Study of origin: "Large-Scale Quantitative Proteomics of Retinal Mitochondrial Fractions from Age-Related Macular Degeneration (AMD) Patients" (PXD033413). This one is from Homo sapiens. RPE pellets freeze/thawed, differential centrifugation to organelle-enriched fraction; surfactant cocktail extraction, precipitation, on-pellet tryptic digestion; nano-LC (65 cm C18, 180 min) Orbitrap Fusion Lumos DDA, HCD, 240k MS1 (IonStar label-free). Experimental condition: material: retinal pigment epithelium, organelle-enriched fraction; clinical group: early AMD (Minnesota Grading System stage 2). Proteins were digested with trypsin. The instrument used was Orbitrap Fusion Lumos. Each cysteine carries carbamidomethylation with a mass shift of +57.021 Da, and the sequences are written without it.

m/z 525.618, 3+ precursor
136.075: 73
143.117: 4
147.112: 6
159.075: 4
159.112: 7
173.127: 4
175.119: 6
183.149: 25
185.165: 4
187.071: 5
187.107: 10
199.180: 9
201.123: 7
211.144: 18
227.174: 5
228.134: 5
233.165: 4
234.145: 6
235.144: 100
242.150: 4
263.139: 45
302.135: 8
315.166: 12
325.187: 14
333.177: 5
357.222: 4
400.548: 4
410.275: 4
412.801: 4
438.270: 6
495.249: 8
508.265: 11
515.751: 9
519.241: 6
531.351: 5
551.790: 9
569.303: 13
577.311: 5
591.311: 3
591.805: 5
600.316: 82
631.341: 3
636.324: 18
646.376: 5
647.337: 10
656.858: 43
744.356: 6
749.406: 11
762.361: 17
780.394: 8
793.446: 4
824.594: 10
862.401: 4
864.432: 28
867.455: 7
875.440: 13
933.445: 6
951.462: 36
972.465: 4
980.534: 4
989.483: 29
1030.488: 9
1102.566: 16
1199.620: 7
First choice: YVLPLNIDKADT[Formyl]GK
P(correct): 0.90
PTMs: formylation on T12 | Formula: C71H115N17O23 | Theoretical neutral mass: 1573.8352 Da | Intensity explained: 68% | Bond coverage: 10 of 13 | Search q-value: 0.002 | Protein match: Retinoid isomerohydrolase (RPE65, Q16518) | Protein's organism: Homo sapiens | Stretches of unproven order: Y1-V2, A10-D11, T12-G13
Assigned peaks: 136.075 imm(Y); 147.112 y1; 159.075 internal AD-CO; 183.149 internal LP-CO; 187.071 internal AD; 187.107 y2-NH3; 211.144 internal LP; 228.134 internal LN; 235.144 a2; 263.139 b2; 315.166 y3-H2O; 325.187 internal PLN; 333.177 y3; 400.548 y11³⁺; 438.270 internal LPLN; 495.249 y9²⁺; 519.241 y5; 551.790 y10²⁺; 591.311 y11-H2O²⁺; 591.805 y11-NH3²⁺; 600.316 y11²⁺; 647.337 y6; 656.858 y12²⁺; 744.356 y7-H2O; 762.361 y7; 875.440 y8; 972.465 y9-NH3; 989.483 y9; 1102.566 y10; 1199.620 y11